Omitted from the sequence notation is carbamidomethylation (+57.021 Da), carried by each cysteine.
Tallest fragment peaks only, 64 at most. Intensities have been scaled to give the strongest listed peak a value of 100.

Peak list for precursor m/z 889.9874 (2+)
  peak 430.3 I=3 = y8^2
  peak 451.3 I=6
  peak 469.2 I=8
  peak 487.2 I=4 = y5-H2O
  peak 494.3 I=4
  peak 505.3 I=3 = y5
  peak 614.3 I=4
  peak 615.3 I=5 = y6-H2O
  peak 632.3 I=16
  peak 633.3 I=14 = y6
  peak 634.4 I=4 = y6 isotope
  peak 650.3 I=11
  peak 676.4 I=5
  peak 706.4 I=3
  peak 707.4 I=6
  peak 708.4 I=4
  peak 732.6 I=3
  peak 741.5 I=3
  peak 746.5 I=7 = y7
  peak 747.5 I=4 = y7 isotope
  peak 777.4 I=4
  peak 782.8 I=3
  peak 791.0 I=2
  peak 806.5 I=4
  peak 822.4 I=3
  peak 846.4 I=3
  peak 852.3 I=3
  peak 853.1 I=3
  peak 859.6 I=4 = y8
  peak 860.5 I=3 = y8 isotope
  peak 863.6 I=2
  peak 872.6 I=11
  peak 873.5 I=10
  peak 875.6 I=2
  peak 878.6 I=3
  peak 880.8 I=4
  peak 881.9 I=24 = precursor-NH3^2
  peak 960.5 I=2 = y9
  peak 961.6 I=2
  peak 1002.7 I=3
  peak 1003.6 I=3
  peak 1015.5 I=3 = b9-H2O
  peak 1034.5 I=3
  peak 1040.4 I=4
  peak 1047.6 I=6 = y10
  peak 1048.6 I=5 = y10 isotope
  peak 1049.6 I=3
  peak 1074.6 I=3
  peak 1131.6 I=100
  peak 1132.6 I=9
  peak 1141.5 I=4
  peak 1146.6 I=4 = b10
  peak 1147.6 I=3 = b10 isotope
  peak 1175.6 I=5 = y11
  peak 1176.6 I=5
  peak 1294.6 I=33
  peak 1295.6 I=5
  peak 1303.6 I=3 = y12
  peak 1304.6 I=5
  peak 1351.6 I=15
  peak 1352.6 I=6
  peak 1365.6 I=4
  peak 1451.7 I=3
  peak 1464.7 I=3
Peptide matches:
* TNLFQQSTLIQTLSGK: 99%
Calculated monoisotopic mass: 1777.9574 Da; Mass error: +1.6 ppm; Backbone bonds with an ion: 8 of 15; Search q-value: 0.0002; Observed mass: 1777.960 Da

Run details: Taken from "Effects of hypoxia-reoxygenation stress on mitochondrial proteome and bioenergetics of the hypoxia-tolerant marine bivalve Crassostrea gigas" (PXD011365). The specimen is from Magallana gigas. Recorded for this sample: material: gill mitochondria; extract: phosphoprotein-enriched mitochondrial proteins. Cleavage enzyme: trypsin. MS2 resolution: low (0.5 m/z tolerance).